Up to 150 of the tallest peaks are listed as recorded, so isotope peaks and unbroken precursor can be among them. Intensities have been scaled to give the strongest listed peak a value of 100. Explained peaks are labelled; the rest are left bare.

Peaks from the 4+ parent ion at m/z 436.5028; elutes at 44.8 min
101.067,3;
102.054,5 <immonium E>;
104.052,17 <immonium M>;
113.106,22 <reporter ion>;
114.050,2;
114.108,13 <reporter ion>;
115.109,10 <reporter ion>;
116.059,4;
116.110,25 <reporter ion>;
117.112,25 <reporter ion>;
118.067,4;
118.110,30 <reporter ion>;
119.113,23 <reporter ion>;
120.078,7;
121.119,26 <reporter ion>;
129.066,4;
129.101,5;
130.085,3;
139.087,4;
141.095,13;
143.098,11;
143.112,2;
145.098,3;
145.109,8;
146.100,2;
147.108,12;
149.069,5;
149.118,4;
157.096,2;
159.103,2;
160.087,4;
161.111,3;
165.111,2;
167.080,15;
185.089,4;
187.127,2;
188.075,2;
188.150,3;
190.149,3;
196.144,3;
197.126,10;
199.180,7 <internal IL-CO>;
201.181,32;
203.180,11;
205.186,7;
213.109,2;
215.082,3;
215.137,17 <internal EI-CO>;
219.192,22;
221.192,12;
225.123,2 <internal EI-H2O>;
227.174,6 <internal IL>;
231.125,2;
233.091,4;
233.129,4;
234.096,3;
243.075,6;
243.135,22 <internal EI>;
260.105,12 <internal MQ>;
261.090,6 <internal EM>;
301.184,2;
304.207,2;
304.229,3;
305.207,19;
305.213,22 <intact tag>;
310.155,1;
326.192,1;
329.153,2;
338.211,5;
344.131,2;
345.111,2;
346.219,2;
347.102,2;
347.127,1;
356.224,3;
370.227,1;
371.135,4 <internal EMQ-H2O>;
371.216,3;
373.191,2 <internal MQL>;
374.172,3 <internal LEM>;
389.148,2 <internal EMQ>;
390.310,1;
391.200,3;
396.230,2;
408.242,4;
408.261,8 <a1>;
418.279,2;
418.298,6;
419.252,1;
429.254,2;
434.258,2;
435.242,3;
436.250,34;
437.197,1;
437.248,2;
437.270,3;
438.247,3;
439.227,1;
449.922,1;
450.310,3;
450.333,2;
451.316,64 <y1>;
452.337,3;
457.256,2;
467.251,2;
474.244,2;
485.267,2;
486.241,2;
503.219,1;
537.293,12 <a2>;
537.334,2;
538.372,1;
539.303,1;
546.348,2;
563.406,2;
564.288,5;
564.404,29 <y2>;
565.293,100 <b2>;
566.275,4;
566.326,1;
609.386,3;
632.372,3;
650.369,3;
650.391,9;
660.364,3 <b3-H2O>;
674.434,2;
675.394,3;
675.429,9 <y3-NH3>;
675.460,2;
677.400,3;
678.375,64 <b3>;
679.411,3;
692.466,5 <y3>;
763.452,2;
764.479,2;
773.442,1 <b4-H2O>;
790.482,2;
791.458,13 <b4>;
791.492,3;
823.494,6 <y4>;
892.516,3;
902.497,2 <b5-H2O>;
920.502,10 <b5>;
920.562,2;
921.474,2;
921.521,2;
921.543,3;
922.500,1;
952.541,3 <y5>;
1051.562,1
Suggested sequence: [iTRAQ8plex]-MEILEMQLK[iTRAQ8plex], near certain
Modifications: an iTRAQ 8-plex tag on the N-terminus and an iTRAQ 8-plex tag on K9; Molecular formula: C63[13C]14H135N17[15N]2O21S2; Calculated monoisotopic mass: 1741.9932 Da; Source protein: Tropomyosin alpha-4 chain (Tpm4, Q6IRU2); Protein positions: 105-113; Organism: Mus musculus; Order not fixed by the main ion series: M1-E2

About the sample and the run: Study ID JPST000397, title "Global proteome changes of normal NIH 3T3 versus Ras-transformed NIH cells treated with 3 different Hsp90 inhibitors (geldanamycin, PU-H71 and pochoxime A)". Sample organism: Mus musculus. Experimental condition: material: cultured fibroblast cells; time: 24 h treatment; medium: DMEM with 10% fetal bovine serum; mixed in run: normal NIH-3T3 and Ras-transformed NIH-3T3 cells treated with vehicle (DMSO), geldanamycin, PU-H71 or pochoxime A. Cleavage enzyme: trypsin. MS used: TripleTOF 5600.